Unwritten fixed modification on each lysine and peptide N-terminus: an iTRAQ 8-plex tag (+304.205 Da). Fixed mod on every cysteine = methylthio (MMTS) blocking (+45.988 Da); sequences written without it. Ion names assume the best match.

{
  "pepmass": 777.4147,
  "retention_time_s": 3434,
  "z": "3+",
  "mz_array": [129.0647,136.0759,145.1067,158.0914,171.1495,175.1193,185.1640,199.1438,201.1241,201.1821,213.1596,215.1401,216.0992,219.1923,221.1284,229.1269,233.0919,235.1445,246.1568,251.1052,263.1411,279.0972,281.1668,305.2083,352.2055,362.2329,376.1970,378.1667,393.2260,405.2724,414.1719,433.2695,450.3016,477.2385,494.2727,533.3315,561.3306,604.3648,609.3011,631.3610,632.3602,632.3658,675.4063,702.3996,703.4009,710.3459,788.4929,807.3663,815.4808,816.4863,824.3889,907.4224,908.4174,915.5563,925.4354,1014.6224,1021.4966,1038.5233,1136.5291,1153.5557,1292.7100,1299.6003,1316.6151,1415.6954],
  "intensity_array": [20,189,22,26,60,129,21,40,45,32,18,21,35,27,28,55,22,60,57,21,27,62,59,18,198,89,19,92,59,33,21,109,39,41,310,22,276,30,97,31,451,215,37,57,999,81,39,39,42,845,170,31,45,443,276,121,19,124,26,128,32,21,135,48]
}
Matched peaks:
mz,ion
175.1193,y(1)
246.1568,y(2)
393.2260,y(3)
494.2727,y(4)
609.3011,y(5)
710.3459,y(6)
824.3889,y(7)
925.4354,y(8)
1038.5233,y(9)
1153.5557,y(10)
1316.6151,y(11)
1415.6954,y(12)
362.2329,b(1)
433.2695,b(2)
561.3306,b(3)
632.3658,b(4)
703.4009,b(5)
816.4863,b(6)
915.5563,b(7)
1014.6224,b(8)
1292.7100,b(10)
158.0914,y(1)-NH3
229.1269,y(2)-NH3
376.1970,y(3)-NH3
477.2385,y(4)-NH3
807.3663,y(7)-NH3
907.4224,y(8)-H2O
908.4174,y(8)-NH3
1021.4966,y(9)-NH3
1136.5291,y(10)-NH3
1299.6003,y(11)-NH3
405.2724,a(2)
533.3315,a(3)
675.4063,a(5)
788.4929,a(6)
171.1495,int VV-CO
185.1640,int IV-CO
199.1438,int VV
213.1596,int IV
215.1401,int IT
216.0992,int TN
235.1445,int VY-CO
263.1411,int VY
279.0972,int YD
378.1667,int VYD
136.0759,imm. Y
Putative peptide: GAQAAIVVYDITNTDTFAR
P(correct): 99%
Precursor mass error: +0.1 ppm
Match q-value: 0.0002
Order not fixed by the main ion series: none

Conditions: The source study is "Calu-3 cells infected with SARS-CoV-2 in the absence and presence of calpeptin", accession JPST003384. Organism of origin: Homo sapiens. Sample details: strain: Calu-3; material: cells. Digestion: trypsin. Data were collected on TripleTOF 5600.